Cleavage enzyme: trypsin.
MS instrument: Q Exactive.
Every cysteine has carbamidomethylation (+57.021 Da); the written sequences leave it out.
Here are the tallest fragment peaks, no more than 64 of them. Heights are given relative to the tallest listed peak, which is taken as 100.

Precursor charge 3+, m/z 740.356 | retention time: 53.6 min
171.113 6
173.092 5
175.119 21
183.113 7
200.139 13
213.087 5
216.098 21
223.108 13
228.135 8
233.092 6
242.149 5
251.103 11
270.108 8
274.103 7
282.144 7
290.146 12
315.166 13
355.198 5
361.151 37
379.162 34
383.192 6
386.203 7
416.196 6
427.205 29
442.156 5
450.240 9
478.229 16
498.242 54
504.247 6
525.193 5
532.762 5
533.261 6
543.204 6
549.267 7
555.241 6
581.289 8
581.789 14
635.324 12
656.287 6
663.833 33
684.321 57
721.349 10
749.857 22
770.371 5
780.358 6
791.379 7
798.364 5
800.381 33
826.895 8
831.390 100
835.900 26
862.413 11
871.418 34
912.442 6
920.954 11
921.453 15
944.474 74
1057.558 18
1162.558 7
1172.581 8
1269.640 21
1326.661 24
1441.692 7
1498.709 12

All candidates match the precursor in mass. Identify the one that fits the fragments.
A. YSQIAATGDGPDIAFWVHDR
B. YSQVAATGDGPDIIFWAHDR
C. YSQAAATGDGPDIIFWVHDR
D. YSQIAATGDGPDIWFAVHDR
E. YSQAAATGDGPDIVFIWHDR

Option B, YSQVAATGDGPDIIFWAHDR.

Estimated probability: 99%
What each peak is:
  175.119 y1
  290.146 y2
  427.205 y3
  498.242 y4
  684.321 y5
  831.390 y6
  416.196 y6^2
  944.474 y7
  1057.558 y8
  1172.581 y9
  1269.640 y10
  635.324 y10^2
  1326.661 y11
  663.833 y11^2
  1441.692 y12
  1498.709 y13
  749.857 y13^2
  800.381 y14^2
  835.900 y15^2
  871.418 y16^2
  920.954 y17^2
  251.103 b2
  379.162 b3
  478.229 b4
  549.267 b5
  721.349 b7
  791.379 y14-H2O^2
  826.895 y15-H2O^2
  862.413 y16-H2O^2
  912.442 y17-NH3^2
  233.092 b2-H2O
  361.151 b3-H2O
  223.108 a2
  450.240 a4
  171.113 int VA
  173.092 int AT
  200.139 int QV-CO
  213.087 int PD
  216.098 int SQ
  228.135 int QV
  242.149 int VAA
  270.108 int DGP
  274.103 int TGD
  315.166 int SQV
  383.192 int GPDI
  386.203 int SQVA
  921.453 y17^2 iso1